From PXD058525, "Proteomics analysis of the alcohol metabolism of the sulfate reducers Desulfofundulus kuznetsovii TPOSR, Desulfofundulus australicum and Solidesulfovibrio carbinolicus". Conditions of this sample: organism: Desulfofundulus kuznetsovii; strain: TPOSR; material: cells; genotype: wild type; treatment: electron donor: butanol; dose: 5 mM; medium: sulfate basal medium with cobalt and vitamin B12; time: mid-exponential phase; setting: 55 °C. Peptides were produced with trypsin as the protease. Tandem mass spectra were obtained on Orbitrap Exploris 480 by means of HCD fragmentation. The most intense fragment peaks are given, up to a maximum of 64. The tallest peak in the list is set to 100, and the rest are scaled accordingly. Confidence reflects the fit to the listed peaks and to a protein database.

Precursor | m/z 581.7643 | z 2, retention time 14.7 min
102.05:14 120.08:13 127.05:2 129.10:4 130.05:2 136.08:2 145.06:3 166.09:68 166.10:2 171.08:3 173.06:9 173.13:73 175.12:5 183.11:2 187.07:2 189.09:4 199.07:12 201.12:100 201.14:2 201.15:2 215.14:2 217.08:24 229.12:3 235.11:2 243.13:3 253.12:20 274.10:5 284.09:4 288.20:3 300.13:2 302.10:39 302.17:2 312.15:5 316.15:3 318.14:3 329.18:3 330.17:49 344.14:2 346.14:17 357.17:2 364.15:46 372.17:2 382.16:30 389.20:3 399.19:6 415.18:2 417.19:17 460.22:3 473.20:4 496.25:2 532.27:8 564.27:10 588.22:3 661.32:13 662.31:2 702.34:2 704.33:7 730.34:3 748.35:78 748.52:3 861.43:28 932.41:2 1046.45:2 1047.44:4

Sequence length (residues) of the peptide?
The peptide is 10 residues long.

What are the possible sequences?
N(deam)GEISEDELR
Conf.: almost certain

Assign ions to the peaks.
175.12 -> y1+ +R; 288.20 -> y2+ +L; 532.27 -> y4+ +DE; 661.32 -> y5+ +E; 748.35 -> y6+ +S; 861.43 -> y7+ +I; 173.06 -> b2+ +N(deam)G; 302.10 -> b3+ +E; 415.18 -> b4+ +I; 730.34 -> y6-H2O+; 284.09 -> b3-H2O+; 145.06 -> a2+; 274.10 -> a3+; 312.15 -> int(EIS-H2O); 330.17 -> int(EIS); 102.05 -> E immonium

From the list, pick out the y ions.
y1, y2, y4, y5, y6 and y7.